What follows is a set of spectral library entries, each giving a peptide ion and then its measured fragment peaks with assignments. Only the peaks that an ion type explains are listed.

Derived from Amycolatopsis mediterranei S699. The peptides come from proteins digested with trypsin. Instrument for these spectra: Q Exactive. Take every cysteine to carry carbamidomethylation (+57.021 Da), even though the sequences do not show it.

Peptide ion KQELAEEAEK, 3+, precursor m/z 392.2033
84.045=50 E-H2O immonium
84.081=80 K-NH3 immonium
86.097=100 L/I immonium
102.055=61 E immonium
129.102=42 y1-H2O
130.086=26 y1-NH3
147.112=50 y1
240.134=18 b2-NH3
258.144=23 y2-H2O
276.154=17 y2
347.191=33 y3
371.190=12 internal QEL
386.202=54 b3
458.228=25 y4-H2O
476.234=42 y4
499.287=49 b4
570.327=21 b5
587.266=31 y5-H2O
605.277=39 y5
676.308=15 y6
Match confidence: near certain, 99%

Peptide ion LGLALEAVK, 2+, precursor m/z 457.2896
72.081=5 V immonium
84.081=2 K-NH3 immonium
86.097=100 L/I immonium
129.102=3 y1-H2O
143.118=7 a2
147.112=3 y1
157.133=6 internal LA-CO
171.112=10 b2
185.128=5 internal LA
242.149=4 internal GLA
243.134=1 internal LE
246.181=4 y2
284.195=5 b3
314.171=5 internal ALE
317.217=7 y3
385.206=5 internal ALEA
446.259=6 y4
559.343=12 y5
630.379=23 y6
743.466=8 y7
800.486=18 y8
Match confidence: near certain, 99%

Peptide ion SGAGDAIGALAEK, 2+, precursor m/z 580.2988
84.045=18 E-H2O immonium
84.081=42 K-NH3 immonium
86.097=100 L/I immonium
102.055=22 E immonium
129.102=52 y1-H2O
130.086=20 y1-NH3
145.060=44 b2
147.113=25 y1
171.112=11 internal IG
185.128=14 internal AI
216.097=25 b3
244.092=19 internal AGD
313.187=11 internal AIGA
347.192=13 y3
370.134=15 b5-H2O
441.171=11 b6-H2O
460.273=12 y4
531.309=13 y5
588.334=56 y6
701.419=30 y7
772.456=24 y8
887.489=15 y9
944.503=29 y10
Match confidence: very likely, 90%

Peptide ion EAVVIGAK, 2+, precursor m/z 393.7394
72.081=100 V immonium
84.045=6 E-H2O immonium
84.081=21 K-NH3 immonium
86.097=63 L/I immonium
102.055=7 a1
129.102=18 y1-H2O
130.086=5 y1-NH3
143.118=21 internal AV-CO
147.113=15 y1
171.112=11 internal AV
173.092=16 a2
183.075=5 b2-H2O
201.087=6 b2
275.170=25 y3
388.255=23 y4
487.323=18 y5
Match confidence: near certain, 99%

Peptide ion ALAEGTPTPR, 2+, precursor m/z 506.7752
74.060=9 T immonium
84.045=7 E-H2O immonium
86.097=67 L/I immonium
102.055=8 E immonium
157.133=100 a2
173.091=13 internal AE-CO
175.119=18 y1
185.128=75 b2
201.086=16 internal AE
255.145=7 y2-NH3
256.165=16 b3
258.108=4 internal AEG
272.171=9 y2
470.272=37 y4
571.317=13 y5
610.325=8 y6-H2O
628.341=60 y6
739.368=7 y7-H2O
740.363=10 y7-NH3
757.385=33 y7
828.420=58 y8
Match confidence: near certain, 99%

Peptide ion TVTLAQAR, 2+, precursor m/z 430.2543
72.081=23 V immonium
74.061=9 a1
84.045=3 Q-NH3 immonium
86.097=53 L/I immonium
101.071=9 Q immonium
158.092=5 y1-NH3
173.128=100 a2
175.119=11 y1
187.144=12 internal TL-CO
197.129=4 internal TL-H2O
201.123=27 b2
215.138=5 internal TL
284.160=4 b3-H2O
302.169=4 b3
374.215=4 y3
421.247=3 prec-H2O^2
428.227=2 y4-NH3
445.251=25 y4
558.336=13 y5
659.383=55 y6
Match confidence: near certain, 99%